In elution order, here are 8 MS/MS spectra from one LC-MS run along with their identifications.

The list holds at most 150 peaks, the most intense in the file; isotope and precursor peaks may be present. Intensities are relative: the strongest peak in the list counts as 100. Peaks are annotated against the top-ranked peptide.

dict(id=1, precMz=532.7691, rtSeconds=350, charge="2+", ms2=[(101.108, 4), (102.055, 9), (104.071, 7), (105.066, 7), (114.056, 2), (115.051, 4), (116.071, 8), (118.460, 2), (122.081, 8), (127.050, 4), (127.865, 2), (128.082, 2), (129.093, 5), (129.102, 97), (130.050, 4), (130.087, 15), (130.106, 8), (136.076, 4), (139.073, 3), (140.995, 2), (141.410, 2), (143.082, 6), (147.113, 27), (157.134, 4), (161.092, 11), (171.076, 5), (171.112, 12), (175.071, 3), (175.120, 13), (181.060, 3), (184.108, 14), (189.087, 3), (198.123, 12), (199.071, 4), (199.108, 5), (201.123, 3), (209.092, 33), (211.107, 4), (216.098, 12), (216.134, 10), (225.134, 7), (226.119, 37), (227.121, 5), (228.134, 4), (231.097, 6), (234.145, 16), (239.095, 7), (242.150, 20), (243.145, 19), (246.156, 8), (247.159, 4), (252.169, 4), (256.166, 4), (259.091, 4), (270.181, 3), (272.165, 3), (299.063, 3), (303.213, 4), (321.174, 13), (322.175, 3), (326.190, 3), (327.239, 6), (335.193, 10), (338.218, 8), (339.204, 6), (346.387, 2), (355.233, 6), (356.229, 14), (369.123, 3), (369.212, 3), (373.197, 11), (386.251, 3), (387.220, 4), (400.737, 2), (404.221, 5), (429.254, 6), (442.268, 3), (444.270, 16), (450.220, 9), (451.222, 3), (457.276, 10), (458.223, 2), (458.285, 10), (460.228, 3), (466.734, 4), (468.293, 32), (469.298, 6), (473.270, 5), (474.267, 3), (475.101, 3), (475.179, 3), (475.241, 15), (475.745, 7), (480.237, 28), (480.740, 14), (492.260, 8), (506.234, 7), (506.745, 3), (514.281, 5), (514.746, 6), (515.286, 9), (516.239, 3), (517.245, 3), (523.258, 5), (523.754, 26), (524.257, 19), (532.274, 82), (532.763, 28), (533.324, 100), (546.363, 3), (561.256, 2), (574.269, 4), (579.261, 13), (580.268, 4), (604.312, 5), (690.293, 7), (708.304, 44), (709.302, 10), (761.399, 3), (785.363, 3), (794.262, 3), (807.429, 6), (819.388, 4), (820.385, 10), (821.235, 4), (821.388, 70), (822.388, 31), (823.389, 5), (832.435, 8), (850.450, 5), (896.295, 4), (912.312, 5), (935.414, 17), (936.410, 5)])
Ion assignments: y_1-H2O at 129.10, y_7 at 821.39, y_6 at 708.30, b_2-NH3 at 226.12, y_7 M+1 at 822.39, y_1 at 147.11, p-NH3(2+) at 523.75, p-NH3(2+) M+1 at 524.26, b_2 at 243.15, y_2 at 234.15, y_8(2+) at 475.24, y_1-NH3 at 130.09, b_3 at 356.23, y_5 at 579.26, y_3 at 321.17, y_2-H2O at 216.13, y_6 M+1 at 709.30, imm. E at 102.06, y_4 at 450.22, b_3-H2O at 338.22, y_1-H2O M+1 at 130.11, y_6-H2O at 690.29, y_8(2+) M+1 at 475.75, b_2-H2O at 225.13, b_3-NH3 at 339.20, p-H2O(2+) at 523.26, y_7 M+2 at 823.39, b_2-NH3 M+1 at 227.12, y_8-NH3(2+) at 466.73, imm. K at 101.11, y_5 M+1 at 580.27, y_4 M+1 at 451.22, y_3 M+1 at 322.18, y_5-H2O at 561.26
Likeliest peptide: NKLEEESSK selected as M+1 - high, 99%

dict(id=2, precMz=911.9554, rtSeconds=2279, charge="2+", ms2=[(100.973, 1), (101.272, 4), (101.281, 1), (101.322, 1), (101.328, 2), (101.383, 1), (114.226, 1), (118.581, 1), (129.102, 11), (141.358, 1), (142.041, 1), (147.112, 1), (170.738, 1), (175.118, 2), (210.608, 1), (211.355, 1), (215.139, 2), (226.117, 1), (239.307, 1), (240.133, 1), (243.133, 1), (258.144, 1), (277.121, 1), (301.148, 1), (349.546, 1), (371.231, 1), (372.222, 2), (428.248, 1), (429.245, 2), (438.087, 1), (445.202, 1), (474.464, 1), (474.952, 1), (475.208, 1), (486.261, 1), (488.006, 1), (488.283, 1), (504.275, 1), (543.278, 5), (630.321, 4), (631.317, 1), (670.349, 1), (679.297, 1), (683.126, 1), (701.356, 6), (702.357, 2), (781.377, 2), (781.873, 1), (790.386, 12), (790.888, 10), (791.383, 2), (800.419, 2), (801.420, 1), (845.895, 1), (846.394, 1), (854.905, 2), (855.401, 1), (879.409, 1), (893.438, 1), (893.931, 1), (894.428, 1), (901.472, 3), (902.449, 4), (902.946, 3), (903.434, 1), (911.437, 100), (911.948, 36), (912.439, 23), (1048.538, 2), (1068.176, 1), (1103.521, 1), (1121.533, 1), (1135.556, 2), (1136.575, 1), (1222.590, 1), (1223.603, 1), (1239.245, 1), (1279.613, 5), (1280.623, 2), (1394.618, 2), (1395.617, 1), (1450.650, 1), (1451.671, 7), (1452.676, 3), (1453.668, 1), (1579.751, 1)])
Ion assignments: y_17(2+) at 790.39, y_1-H2O at 129.10, y_17(2+) M+1 at 790.89, y_16 at 1451.67, y_8 at 701.36, b_5 at 543.28, b_13 at 1279.61, y_7 at 630.32, p-H2O(2+) at 902.45, y_16 M+1 at 1452.68, p-H2O(2+) M+1 at 902.95, y_10 at 901.47, b_13 M+1 at 1280.62, y_9 at 800.42, y_12 at 1135.56, y_17(2+) M+2 at 791.38, y_3 at 372.22, y_18(2+) at 854.91, y_4 at 429.25, y_17-H2O(2+) at 781.38, a_2 at 215.14, y_11 at 1048.54, y_8 M+1 at 702.36, y_17-H2O(2+) M+1 at 781.87, y_1 at 147.11, b_11 at 1121.53, y_5 at 486.26, y_13 at 1222.59, y_13 M+1 at 1223.60, b_4 at 428.25, b_2 at 243.13, internal-KGD at 301.15, y_17 at 1579.75, y_18-H2O(2+) at 845.90, b_16 at 1450.65, y_18(2+) M+1 at 855.40, y_2-NH3 at 258.14, y_18-H2O(2+) M+1 at 846.39, y_9 M+1 at 801.42, b_11-H2O at 1103.52, b_3 at 371.23, y_16 M+2 at 1453.67, internal-PQ at 226.12
Likeliest peptide: LEKGDGSSFTVASGGGPQK selected as M+1 - high, 99%

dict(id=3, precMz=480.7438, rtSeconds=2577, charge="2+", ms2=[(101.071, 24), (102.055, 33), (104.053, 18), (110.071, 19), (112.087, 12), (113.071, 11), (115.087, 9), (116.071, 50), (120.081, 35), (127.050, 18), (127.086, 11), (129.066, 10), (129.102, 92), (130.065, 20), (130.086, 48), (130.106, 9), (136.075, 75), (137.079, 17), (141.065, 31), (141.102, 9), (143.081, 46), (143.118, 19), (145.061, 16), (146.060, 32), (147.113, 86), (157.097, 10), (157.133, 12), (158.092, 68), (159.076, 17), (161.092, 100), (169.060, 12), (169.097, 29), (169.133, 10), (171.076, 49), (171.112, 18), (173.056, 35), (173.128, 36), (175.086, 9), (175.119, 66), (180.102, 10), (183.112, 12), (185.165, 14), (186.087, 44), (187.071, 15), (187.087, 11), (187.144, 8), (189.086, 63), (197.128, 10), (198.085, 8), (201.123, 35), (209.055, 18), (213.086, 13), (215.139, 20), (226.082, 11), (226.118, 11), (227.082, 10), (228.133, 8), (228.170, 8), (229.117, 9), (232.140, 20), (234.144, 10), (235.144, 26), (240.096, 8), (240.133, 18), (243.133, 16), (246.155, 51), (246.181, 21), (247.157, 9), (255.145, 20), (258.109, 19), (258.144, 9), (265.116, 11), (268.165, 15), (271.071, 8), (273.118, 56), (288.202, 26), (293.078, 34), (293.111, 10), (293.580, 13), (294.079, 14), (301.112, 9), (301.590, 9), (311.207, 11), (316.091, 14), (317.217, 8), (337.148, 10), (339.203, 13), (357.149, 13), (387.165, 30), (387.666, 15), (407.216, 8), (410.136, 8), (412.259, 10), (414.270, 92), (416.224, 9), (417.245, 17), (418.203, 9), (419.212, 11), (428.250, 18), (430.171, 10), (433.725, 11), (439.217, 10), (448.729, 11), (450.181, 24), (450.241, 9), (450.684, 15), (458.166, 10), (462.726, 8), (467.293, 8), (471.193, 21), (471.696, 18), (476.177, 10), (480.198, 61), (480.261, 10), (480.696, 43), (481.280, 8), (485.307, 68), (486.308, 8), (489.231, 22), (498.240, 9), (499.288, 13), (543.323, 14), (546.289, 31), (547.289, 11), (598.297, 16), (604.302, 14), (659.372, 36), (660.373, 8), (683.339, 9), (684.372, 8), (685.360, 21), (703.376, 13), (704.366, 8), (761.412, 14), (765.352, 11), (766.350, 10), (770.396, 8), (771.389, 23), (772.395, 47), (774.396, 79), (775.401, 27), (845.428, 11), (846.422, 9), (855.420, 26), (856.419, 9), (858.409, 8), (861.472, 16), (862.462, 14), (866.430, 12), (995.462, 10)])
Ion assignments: y_6 at 774.40, a_2 at 158.09, y_1 at 175.12, a_3 at 273.12, b_2 at 186.09, y_5 at 659.37, imm. E at 102.06, y_4 at 546.29, y_6 M+1 at 775.40, y_2 at 288.20, y_3 at 417.25, imm. R-NH3 at 112.09, b_2-NH3 at 169.06, y_4 M+1 at 547.29, y_7 at 845.43, b_3 at 301.11, y_5 M+1 at 660.37
Likeliest peptide: NADLEELR selected as M+1 - high, 99%

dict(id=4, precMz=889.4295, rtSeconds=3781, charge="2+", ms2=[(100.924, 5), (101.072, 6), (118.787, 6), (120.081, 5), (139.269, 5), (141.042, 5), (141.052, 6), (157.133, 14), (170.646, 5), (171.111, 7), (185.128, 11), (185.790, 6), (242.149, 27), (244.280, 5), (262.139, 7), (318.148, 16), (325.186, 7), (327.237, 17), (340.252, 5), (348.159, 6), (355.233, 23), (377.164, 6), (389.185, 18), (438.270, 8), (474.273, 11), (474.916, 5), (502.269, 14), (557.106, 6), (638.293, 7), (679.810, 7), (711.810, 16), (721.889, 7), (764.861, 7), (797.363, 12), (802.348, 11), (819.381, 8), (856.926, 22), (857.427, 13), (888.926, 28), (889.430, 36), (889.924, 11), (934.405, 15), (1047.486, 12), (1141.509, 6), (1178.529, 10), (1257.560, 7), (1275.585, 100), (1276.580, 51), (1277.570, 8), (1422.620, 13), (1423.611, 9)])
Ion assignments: y_11 at 1275.59, y_11 M+1 at 1276.58, p(2+) M+1 at 889.43, p(2+) at 888.93, b_3 at 242.15, b_4 at 355.23, p-CH4SO(2+) at 856.93, a_4 at 327.24, internal-GLM[Oxidation] at 318.15, y_12(2+) at 711.81, y_8 at 934.41, b_5 at 502.27, a_2 at 157.13, y_12 at 1422.62, p-CH4SO(2+) M+1 at 857.43, y_9 at 1047.49, p(2+) M+2 at 889.92, a_5 at 474.27, y_7-NH3 at 802.35, b_2 at 185.13, y_10 at 1178.53, y_12 M+1 at 1423.61, y_7 at 819.38, b_5-CH4SO at 438.27, y_11(2+) at 638.29, y_2 at 262.14, y_12-CH4SO(2+) at 679.81, internal-IG at 171.11, y_11-H2O at 1257.56, imm. Q at 101.07, y_3 at 377.16
Likeliest peptide: AIGLM[Oxidation]PMIDQGEKDDK selected as M+1 - high, 99%

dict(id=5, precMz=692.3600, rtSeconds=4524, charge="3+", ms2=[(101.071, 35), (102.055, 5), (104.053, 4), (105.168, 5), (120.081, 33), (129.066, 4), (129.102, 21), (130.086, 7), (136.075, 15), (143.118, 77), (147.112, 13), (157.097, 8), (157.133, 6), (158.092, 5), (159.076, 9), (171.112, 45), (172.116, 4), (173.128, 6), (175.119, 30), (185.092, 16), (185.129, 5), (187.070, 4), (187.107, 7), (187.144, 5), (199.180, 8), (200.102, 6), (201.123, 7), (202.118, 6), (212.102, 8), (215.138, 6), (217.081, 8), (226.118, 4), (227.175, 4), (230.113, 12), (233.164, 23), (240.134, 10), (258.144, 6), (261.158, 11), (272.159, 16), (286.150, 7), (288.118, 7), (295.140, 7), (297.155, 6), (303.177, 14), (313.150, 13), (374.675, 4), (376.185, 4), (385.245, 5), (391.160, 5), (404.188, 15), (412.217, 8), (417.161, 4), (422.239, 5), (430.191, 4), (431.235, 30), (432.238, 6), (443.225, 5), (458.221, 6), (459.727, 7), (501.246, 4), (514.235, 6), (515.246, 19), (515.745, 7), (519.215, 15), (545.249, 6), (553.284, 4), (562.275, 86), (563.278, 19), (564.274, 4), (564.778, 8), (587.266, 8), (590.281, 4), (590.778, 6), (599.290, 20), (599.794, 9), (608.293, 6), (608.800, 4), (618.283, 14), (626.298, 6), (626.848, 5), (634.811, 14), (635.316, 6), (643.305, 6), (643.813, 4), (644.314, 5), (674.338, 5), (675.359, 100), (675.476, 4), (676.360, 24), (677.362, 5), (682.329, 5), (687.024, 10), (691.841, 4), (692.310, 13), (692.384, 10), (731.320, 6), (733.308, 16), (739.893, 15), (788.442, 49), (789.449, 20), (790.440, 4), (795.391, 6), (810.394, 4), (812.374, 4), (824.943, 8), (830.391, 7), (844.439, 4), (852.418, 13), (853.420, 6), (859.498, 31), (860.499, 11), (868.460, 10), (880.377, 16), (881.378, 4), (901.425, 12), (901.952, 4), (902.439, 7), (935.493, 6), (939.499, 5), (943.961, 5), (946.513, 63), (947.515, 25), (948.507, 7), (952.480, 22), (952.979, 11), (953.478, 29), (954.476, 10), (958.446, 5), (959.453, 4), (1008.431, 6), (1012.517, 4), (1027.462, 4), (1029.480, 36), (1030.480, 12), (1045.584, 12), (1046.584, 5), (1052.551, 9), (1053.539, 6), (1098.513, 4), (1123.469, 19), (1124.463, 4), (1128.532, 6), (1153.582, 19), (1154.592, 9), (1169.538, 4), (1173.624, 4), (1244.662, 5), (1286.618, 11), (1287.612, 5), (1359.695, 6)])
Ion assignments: y_5 at 675.36, y_4 at 562.28, a_2 at 143.12, y_8 at 946.51, y_6 at 788.44, b_2 at 171.11, b_10 at 1029.48, imm. Q at 101.07, y_1 at 175.12, y_3 at 431.24, y_8 M+1 at 947.52, y_5 M+1 at 676.36, y_17(2+) at 952.48, y_6 M+1 at 789.45, b_12-H2O(2+) at 599.29, b_10(2+) at 515.25, y_4 M+1 at 563.28, b_3 at 272.16, y_2 at 303.18, b_13-H2O(2+) at 634.81, b_10 M+1 at 1030.48, y_9 at 1045.58, b_9 at 901.43, b_13 at 1286.62, y_17(2+) M+1 at 952.98, internal-EK-H2O at 240.13, b_12-H2O(2+) M+1 at 599.79, internal-SA at 159.08, internal-TD at 217.08, b_6 at 587.27, internal-IL-CO at 199.18, b_11(2+) at 564.78, y_2-NH3 at 286.15, internal-VT at 201.12, internal-VS at 187.11, internal-TDA at 288.12, b_10(2+) M+1 at 515.75, b_8 at 830.39, y_3 M+1 at 432.24, internal-AI-CO at 157.13, internal-VT-CO at 173.13, y_4-NH3 at 545.25, b_13-H2O(2+) M+1 at 635.32, y_12 at 1359.70, internal-EK at 258.14, b_12(2+) at 608.29, b_5 at 458.22, internal-AQ at 200.10, y_11 at 1244.66, internal-AI at 185.13, b_13 M+1 at 1287.61, internal-SAIL at 385.25, y_17-NH3(2+) at 943.96, y_9 M+1 at 1046.58, internal-KDAQ at 443.23, y_1-NH3 at 158.09, y_5 M+2 at 677.36, imm. E at 102.06, internal-LMQQ at 501.25, b_8-H2O at 812.37, internal-DA at 187.07, internal-IL at 227.18, b_2 M+1 at 172.12, imm. M at 104.05, y_16(2+) at 901.95, y_15(2+) at 844.44, internal-TDAE at 417.16, b_12(2+) M+1 at 608.80
Likeliest peptide: AVTDAEKDAQVSAILMQQR selected as M+1 - high, 99%

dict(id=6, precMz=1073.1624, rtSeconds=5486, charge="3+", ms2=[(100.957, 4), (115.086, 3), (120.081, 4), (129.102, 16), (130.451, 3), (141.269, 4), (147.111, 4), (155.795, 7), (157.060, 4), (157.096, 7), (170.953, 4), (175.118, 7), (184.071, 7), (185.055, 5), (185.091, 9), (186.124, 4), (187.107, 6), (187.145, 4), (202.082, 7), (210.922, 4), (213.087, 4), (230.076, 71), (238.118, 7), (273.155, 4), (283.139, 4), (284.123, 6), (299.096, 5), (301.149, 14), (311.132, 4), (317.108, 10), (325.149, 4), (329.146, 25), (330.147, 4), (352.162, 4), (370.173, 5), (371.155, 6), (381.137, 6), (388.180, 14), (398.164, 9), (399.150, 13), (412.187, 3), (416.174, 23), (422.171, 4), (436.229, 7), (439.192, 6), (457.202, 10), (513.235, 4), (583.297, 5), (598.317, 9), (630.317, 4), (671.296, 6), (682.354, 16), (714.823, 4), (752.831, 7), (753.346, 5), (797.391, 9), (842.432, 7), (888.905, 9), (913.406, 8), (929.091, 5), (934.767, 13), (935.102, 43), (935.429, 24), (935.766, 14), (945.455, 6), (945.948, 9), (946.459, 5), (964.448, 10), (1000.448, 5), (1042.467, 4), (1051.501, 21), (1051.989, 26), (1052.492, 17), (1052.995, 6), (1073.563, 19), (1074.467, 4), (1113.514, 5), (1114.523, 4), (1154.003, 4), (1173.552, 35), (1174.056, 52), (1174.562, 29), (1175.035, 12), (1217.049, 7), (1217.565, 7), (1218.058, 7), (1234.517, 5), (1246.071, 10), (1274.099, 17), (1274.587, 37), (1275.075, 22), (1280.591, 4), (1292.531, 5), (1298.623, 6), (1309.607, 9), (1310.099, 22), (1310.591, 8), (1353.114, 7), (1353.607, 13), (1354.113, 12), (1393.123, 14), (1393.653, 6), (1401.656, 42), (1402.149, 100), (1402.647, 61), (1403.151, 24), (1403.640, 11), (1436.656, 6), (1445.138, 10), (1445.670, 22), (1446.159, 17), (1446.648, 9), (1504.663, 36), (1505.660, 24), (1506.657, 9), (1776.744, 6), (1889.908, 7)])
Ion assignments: y_28(2+) M+1 at 1402.15, b_2 at 230.08, y_28(2+) M+2 at 1402.65, y_22(2+) M+1 at 1174.06, y_28(2+) at 1401.66, y_14 at 1504.66, y_22(2+) at 1173.55, y_22(2+) M+2 at 1174.56, b_3 at 329.15, y_14 M+1 at 1505.66, y_28(2+) M+3 at 1403.15, b_4 at 416.17, y_26(2+) M+1 at 1310.10, y_20(2+) at 1051.50, y_25(2+) at 1274.10, y_6 at 682.35, a_4 at 388.18, y_28-NH3(2+) at 1393.12, a_3 at 301.15, y_27(2+) M+1 at 1353.61, b_4-NH3 at 399.15, y_27(2+) M+2 at 1354.11, y_29(2+) at 1445.14, internal-PSAGGS at 457.20, y_7 at 797.39, y_17(2+) at 888.91, internal-SP at 185.09, internal-PDISGK at 598.32, b_4-H2O at 398.16, y_26(2+) at 1309.61, y_14 M+2 at 1506.66, y_26(2+) M+2 at 1310.59, y_23(2+) at 1217.05, y_1 at 175.12, a_2 at 202.08, y_27(2+) at 1353.11, y_18 at 1889.91, y_4 at 436.23, y_14(2+) at 752.83, internal-SP-CO at 157.10, b_7 at 671.30, internal-VS at 187.11, y_18(2+) at 945.46, y_29-NH3(2+) at 1436.66, internal-PSAGG at 370.17, y_5 at 583.30, internal-SGK at 273.16, b_3 M+1 at 330.15, internal-FGF at 352.16, internal-PD at 213.09, imm. F at 120.08, y_20-H2O(2+) at 1042.47, b_5 at 513.24, b_3-H2O at 311.13, internal-GK at 186.12
Likeliest peptide: NN[Deamidated]VSPSAGGSPFPDISGKPSSSFSDDVFGFGR - fairly high, 85% / N[Deamidated]NVSPSAGGSPFPDISGKPSSSFSDDVFGFGR - very low, 15%

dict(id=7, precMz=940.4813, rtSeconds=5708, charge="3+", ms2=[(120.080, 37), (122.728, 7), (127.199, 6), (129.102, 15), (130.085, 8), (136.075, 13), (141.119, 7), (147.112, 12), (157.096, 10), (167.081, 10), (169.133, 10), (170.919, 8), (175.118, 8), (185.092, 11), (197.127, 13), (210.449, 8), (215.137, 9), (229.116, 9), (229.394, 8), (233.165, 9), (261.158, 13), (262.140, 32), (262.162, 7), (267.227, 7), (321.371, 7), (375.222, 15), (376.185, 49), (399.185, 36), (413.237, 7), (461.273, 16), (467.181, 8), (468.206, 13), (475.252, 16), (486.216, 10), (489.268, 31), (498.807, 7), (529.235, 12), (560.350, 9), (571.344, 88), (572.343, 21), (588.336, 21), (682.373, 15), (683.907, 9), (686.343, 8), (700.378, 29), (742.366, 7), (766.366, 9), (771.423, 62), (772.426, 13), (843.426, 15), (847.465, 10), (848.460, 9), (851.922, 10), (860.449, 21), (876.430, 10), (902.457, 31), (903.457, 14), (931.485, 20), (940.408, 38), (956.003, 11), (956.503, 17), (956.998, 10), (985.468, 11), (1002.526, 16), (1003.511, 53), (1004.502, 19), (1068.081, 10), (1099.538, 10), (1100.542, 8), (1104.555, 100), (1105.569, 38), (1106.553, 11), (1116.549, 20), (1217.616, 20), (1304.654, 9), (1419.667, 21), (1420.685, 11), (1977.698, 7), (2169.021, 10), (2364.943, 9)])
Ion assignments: y_10 at 1104.56, y_5 at 571.34, y_7 at 771.42, y_9 at 1003.51, b_3 at 376.19, imm. F at 120.08, internal-PSVD at 399.19, y_2 at 262.14, b_4 at 489.27, y_8 at 902.46, y_6 at 700.38, b_8 at 860.45, b_5 at 588.34, y_5 M+1 at 572.34, b_9 at 931.49, b_11 at 1116.55, a_4 at 461.27, internal-DFLV at 475.25, b_10 at 1002.53, y_3 at 375.22, y_6-H2O at 682.37, b_8-NH3 at 843.43, y_1-H2O at 129.10, y_8 M+1 at 903.46, internal-FL at 261.16, y_7 M+1 at 772.43, internal-PV at 197.13, y_1 at 147.11, internal-PS at 185.09, b_11-NH3 at 1099.54, internal-PS-H2O at 167.08, y_16(2+) at 851.92, internal-PS-CO at 157.10, internal-PV-CO at 169.13, internal-PSVDS at 486.22, y_12 at 1304.65, internal-FL-CO at 233.17, internal-IT at 215.14, b_2 at 229.12, y_1-NH3 at 130.09, b_11-NH3 M+1 at 1100.54
Likeliest peptide: LDFLVSNAAANPSVDSITTMAEPVLDK selected as M+1 - high, 99%

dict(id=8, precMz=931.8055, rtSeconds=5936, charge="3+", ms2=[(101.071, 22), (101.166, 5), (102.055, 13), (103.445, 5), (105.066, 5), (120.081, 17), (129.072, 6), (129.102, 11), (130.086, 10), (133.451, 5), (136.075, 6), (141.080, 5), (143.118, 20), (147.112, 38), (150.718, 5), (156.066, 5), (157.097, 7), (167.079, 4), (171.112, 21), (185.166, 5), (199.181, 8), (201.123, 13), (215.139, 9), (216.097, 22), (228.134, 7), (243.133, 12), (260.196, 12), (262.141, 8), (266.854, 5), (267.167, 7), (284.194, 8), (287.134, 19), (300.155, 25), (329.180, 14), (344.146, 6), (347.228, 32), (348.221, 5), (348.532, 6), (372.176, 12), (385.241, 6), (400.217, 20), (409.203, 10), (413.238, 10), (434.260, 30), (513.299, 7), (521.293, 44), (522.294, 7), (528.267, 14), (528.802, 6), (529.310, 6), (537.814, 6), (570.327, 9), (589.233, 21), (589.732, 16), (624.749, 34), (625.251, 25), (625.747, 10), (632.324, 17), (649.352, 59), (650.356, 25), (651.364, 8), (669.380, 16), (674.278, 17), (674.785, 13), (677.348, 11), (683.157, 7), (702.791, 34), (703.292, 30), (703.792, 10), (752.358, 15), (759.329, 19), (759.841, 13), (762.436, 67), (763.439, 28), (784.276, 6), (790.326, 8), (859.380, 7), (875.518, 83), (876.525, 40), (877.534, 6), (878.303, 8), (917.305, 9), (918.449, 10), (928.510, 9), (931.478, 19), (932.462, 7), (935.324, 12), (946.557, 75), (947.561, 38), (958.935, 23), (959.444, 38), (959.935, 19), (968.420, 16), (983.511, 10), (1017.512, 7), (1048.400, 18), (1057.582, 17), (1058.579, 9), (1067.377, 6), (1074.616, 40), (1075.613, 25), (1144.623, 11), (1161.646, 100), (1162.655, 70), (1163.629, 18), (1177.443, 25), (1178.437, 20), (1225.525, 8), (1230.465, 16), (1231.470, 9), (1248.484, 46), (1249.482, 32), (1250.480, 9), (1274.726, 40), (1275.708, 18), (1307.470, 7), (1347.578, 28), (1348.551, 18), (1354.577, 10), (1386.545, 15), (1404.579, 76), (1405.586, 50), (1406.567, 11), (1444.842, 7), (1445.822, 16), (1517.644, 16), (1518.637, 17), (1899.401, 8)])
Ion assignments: y_11 at 1161.65, y_8 at 875.52, b_13 at 1404.58, y_9 at 946.56, y_11 M+1 at 1162.66, y_7 at 762.44, y_6 at 649.35, b_13 M+1 at 1405.59, b_11 at 1248.48, y_5 at 521.29, y_10 at 1074.62, y_8 M+1 at 876.53, y_12 at 1274.73, y_9 M+1 at 947.56, y_1 at 147.11, y_3 at 347.23, b_11 M+1 at 1249.48, y_4 at 434.26, y_7 M+1 at 763.44, b_3 at 300.16, y_10 M+1 at 1075.61, b_10 at 1177.44, y_6 M+1 at 650.36, imm. Q at 101.07, internal-SQ at 216.10, b_2 at 171.11, b_10 M+1 at 1178.44, internal-LSQA at 400.22, a_2 at 143.12, internal-SQA at 287.13, b_9 at 1048.40, y_10-NH3 at 1057.58, y_6-NH3 at 632.32, b_11-H2O at 1230.47, b_5 at 528.27, internal-LSQ at 329.18, imm. E at 102.06, internal-LS at 201.12, y_2 at 260.20, internal-EI at 243.13, y_1-H2O at 129.10, y_11-NH3 at 1144.62, y_1-NH3 at 130.09, b_4 at 413.24, b_11 M+2 at 1250.48, internal-EI-CO at 215.14, b_11-H2O M+1 at 1231.47, y_18-NH3(2+) at 928.51, y_10-NH3 M+1 at 1058.58, y_6 M+2 at 651.36, internal-GIL at 284.19, b_7 at 790.33, y_5 M+1 at 522.29, y_14 at 1444.84, internal-AVG at 228.13, internal-VG at 157.10, y_10(2+) at 537.81, y_10-H2O(2+) at 528.80, a_4 at 385.24, internal-IDD at 344.15, y_8 M+2 at 877.53
Likeliest peptide: IGEIDDM[Oxidation]EEEAVGILSQALIQSSSLK selected as M+2 - high, 99%

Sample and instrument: Origin (species): Marchantia polymorpha. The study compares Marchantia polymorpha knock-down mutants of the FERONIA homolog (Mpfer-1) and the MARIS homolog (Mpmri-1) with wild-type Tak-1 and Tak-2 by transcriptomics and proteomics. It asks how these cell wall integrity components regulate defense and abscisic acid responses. Experimental condition: run type: fraction series; material: thallus with rhizoids; pooled conditions: Tak-1, Tak-2, Mpfer-1, Mpmri-1; extract: strong cation exchange fractionation; fraction: SCX fraction 6. Cleavage enzyme: trypsin. Instrument: Q Exactive Plus; fragmentation: HCD.